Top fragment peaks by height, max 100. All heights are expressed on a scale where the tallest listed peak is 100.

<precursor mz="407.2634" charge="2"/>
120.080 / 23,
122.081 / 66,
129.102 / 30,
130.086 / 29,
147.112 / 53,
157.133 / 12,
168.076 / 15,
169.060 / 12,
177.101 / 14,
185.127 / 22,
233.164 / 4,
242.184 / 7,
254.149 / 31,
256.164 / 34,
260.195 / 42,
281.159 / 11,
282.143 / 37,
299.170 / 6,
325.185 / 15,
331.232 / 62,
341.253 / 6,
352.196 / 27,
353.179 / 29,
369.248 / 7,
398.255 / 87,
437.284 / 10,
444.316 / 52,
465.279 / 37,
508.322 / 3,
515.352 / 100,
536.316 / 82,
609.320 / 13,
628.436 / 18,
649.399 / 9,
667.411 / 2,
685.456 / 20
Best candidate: QGIALALK
Match confidence: 0.99
Modified residues: none; Molecular formula: C37H68N10O10; Monoisotopic mass: 812.5120 Da; Backbone bonds with an ion: 7 of 7; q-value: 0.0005; Measured neutral mass: 812.512 Da; Order taken from the database: none
Fragment ions:
m/z 129.102: y1-H2O
m/z 130.086: y1-NH3
m/z 147.112: y1
m/z 157.133: int IA-CO
m/z 168.076: b2-H2O
m/z 169.060: b2-NH3
m/z 185.127: int IA
m/z 242.184: y2-H2O
m/z 256.164: int ALA
m/z 260.195: y2
m/z 281.159: b3-H2O
m/z 282.143: b3-NH3
m/z 299.170: b3
m/z 331.232: y3
m/z 352.196: b4-H2O
m/z 353.179: b4-NH3
m/z 369.248: int IALA
m/z 398.255: precursor-H2O++
m/z 444.316: y4
m/z 465.279: b5-H2O
m/z 515.352: y5
m/z 536.316: b6-H2O
m/z 628.436: y6
m/z 649.399: b7-H2O
m/z 667.411: b7
m/z 685.456: y7

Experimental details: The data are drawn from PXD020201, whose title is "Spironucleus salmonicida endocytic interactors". Taxon: Spironucleus salmonicida. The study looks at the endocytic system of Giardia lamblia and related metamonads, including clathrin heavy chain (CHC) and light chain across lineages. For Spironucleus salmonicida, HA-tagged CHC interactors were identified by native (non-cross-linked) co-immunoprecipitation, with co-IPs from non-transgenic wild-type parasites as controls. Digest: trypsin. The mass spectrometer was Orbitrap Fusion Lumos.